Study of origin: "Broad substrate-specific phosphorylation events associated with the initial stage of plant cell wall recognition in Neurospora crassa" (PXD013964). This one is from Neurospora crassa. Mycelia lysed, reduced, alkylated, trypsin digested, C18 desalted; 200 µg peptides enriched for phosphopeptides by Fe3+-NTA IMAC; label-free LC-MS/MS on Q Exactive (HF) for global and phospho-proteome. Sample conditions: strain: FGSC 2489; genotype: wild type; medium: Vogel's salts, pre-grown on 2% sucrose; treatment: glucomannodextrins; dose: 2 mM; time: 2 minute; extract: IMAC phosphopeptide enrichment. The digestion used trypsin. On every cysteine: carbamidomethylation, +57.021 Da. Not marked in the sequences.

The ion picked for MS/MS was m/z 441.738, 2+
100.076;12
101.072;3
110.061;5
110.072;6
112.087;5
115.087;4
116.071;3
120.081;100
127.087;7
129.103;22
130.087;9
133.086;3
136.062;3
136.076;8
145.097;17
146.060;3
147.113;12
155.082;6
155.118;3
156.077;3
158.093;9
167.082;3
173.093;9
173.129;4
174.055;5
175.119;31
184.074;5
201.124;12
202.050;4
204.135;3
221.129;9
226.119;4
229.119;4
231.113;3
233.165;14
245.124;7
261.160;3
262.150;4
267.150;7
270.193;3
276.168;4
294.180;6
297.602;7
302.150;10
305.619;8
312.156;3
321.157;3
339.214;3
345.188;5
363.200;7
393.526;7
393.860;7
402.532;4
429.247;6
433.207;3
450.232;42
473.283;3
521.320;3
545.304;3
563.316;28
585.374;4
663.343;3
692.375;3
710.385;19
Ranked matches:
  ATFLSTSR [0.99]
Formula: C38H63N11O13; Backbone bonds with an ion: 6 of 7; Protein match: DUF1909-domain-containing protein (NCU02602, Q7SG18); Taxon: Neurospora crassa; Observed mass: 881.461 Da; Residues the ladder does not order: A1-T2
Fragment annotation:
100.076;12 unassigned
101.072;3 unassigned
110.061;5 unassigned
110.072;6 unassigned
112.087;5 imm. R-NH3
115.087;4 unassigned
116.071;3 unassigned
120.081;100 imm. F
127.087;7 unassigned
129.103;22 unassigned
130.087;9 unassigned
133.086;3 unassigned
136.062;3 unassigned
136.076;8 unassigned
145.097;17 a2
146.060;3 unassigned
147.113;12 unassigned
155.082;6 b2-H2O
155.118;3 unassigned
156.077;3 unassigned
158.093;9 y1-NH3
167.082;3 unassigned
173.093;9 b2
173.129;4 internal-LS-CO
174.055;5 unassigned
175.119;31 y1
184.074;5 unassigned
201.124;12 internal-LS
202.050;4 unassigned
204.135;3 unassigned
221.129;9 unassigned
226.119;4 unassigned
229.119;4 unassigned
231.113;3 unassigned
233.165;14 internal-FL-CO
245.124;7 y2-NH3
261.160;3 internal-FL
262.150;4 y2
267.150;7 unassigned
270.193;3 unassigned
276.168;4 unassigned
294.180;6 unassigned
297.602;7 unassigned
302.150;10 b3-H2O
305.619;8 unassigned
312.156;3 unassigned
321.157;3 unassigned
339.214;3 unassigned
345.188;5 y3-H2O
363.200;7 y3
393.526;7 unassigned
393.860;7 unassigned
402.532;4 unassigned
429.247;6 unassigned
433.207;3 y4-NH3
450.232;42 y4
473.283;3 unassigned
521.320;3 unassigned
545.304;3 y5-H2O
563.316;28 y5
585.374;4 unassigned
663.343;3 unassigned
692.375;3 y6-H2O
710.385;19 y6